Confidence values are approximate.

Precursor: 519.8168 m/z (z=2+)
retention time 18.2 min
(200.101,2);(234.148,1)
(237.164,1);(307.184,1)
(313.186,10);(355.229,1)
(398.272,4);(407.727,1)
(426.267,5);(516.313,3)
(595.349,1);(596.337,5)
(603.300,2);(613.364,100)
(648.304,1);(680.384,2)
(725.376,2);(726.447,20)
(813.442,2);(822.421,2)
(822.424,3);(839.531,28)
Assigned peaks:
* 200.101 = b(2)
* 307.184 = y(5)++
* 313.186 = b(3)
* 355.229 = int(QLI)
* 398.272 = a(4)
* 426.267 = b(4)
* 516.313 = y(4)
* 595.349 = y(5)-H2O
* 596.337 = y(5)-NH3
* 613.364 = y(5)
* 726.447 = y(6)
* 839.531 = y(7)
Call: AQLIPLVER
Certainty: high, 99%
Other possibilities: nothing close
Mods: none
Molecular formula: C47H83N13O13
Calculated monoisotopic mass: 1037.6233 Da
Precursor error: -4.1 ppm
Organism: Saccharomyces cerevisiae
Observed mass: 1037.619 Da
Residues whose order the peaks leave open: A1-Q2, L6-R9

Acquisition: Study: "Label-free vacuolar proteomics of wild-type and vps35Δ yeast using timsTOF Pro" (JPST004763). The sample analysed here came from Saccharomyces cerevisiae. Recorded for this sample: strain: BY4741; material: isolated vacuoles; genotype: vps35 deletion; time: stationary phase. Proteins were cut into peptides with trypsin. The spectra were recorded on timsTOF Pro.